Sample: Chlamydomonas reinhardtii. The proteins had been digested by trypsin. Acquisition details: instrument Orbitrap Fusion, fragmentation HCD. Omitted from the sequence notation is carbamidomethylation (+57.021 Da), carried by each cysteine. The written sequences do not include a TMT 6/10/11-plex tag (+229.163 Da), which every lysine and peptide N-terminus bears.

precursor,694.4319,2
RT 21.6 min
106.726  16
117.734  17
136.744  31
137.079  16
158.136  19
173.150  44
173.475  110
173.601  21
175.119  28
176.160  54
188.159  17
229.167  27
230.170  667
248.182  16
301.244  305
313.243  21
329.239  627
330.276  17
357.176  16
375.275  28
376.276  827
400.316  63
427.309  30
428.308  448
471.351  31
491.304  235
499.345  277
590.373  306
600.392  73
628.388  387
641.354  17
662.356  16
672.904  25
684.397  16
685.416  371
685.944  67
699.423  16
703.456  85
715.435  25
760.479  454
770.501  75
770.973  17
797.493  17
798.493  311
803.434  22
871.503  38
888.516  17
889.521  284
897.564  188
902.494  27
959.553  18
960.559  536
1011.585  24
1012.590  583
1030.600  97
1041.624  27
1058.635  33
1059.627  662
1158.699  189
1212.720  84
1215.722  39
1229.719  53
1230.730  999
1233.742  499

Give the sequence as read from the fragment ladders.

For precursor m/z 694.4319 and charge 2+: neutral mass 1386.849 Da.

y ladder (C-terminus first), start = water + proton (19.018):
y1 376.276: +357.258 = K(+229.16)
y2 491.304: +115.028 = D
y3 590.373: +99.069 = V
y4 703.456: +113.083 = L/I
y5 760.479: +57.023 = G
y6 889.521: +129.042 = E
y7 960.559: +71.038 = A
y8 1059.627: +99.068 = V
Last y ion to MH+: 328.23 = V with the terminal +229.16

b series from the N-terminal end, starting value H+ (1.007):
b1 329.239: +328.232 = V with the terminal +229.16
b2 428.308: +99.069 = V
b3 499.345: +71.037 = A
b4 628.388: +129.043 = E
b5 685.416: +57.028 = G
b6 798.493: +113.077 = L/I
b7 897.564: +99.071 = V
b8 1012.590: +115.026 = D
From the last b ion to the whole peptide (MH+ - H2O): 357.26 = K(+229.16)

The peptide assignment is VVAEGIVDK, for which the calculated mass is 1386.849 Da. Caveat: nothing in these steps tells L from I.

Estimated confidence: 0.99
Fragment assignments: cleaved tag = 230.170, a1 = 301.244, b1 = 329.239, internal-VAEG = 357.176, y1 = 376.276, a2 = 400.316, b2 = 428.308, a3 = 471.351, y2 = 491.304, b3 = 499.345, y3 = 590.373, a4 = 600.392, b4 = 628.388, b5 = 685.416, y4 = 703.456, y5 = 760.479, a6 = 770.501, b6 = 798.493, y6-H2O = 871.503, y6 = 889.521, b7 = 897.564, y7 = 960.559, b8 = 1012.590, y8-H2O = 1041.624, y8 = 1059.627